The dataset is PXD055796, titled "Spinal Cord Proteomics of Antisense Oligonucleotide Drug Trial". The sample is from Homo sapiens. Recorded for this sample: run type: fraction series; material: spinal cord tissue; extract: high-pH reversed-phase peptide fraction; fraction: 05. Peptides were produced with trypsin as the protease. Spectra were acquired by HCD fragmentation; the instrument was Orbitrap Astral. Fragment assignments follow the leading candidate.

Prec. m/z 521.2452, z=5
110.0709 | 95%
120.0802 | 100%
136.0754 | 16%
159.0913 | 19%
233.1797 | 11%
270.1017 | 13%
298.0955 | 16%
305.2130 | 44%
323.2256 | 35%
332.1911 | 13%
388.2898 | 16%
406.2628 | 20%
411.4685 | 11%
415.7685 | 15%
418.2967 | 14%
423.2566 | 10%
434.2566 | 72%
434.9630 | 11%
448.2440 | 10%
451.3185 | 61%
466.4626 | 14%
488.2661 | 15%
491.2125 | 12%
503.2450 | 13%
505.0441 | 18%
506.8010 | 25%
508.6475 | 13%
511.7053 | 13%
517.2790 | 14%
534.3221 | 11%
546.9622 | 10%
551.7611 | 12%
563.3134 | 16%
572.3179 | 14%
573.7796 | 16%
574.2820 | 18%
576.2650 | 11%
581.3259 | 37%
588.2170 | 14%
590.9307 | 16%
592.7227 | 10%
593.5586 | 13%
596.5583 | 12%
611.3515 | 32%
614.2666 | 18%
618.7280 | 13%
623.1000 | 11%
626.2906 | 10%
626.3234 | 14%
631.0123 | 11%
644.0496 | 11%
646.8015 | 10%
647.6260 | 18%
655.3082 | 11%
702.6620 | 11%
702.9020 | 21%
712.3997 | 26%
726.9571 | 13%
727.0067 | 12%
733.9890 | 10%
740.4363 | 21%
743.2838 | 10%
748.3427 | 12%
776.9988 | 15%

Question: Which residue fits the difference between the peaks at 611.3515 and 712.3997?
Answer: Difference 101.0482, in line with threonine (T) (residue mass 101.0477).

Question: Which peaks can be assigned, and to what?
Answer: {"451.3185": "y1 +K(+304.21)", "611.3515": "y2 +C(+57.02)", "712.3997": "y3 +T", "573.7796": "y6++ +HC(+57.02)H", "655.3082": "y7++ +Y", "748.3427": "y8++ +W", "434.2566": "b1 +(+304.21)-E", "581.3259": "b2 +F", "646.8015": "y7-NH3++", "563.3134": "b2-H2O", "406.2628": "a1", "270.1017": "internal HC(+57.02)-CO", "298.0955": "internal HC(+57.02)", "110.0709": "imm. H", "120.0802": "imm. F", "136.0754": "imm. Y", "159.0913": "imm. W", "305.2130": "tag ion", "574.2820": "y6++ M+1"}

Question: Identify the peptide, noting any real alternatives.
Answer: (+304.21)-EFM(+15.99)NQHWYHC(+57.02)HTC(+57.02)K(+304.21) (secure, 99%)

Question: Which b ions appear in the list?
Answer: b1 and b2.

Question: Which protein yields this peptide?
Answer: E3 ubiquitin-protein ligase UBR4 (UBR4, Q5T4S7), residues 1670 to 1683.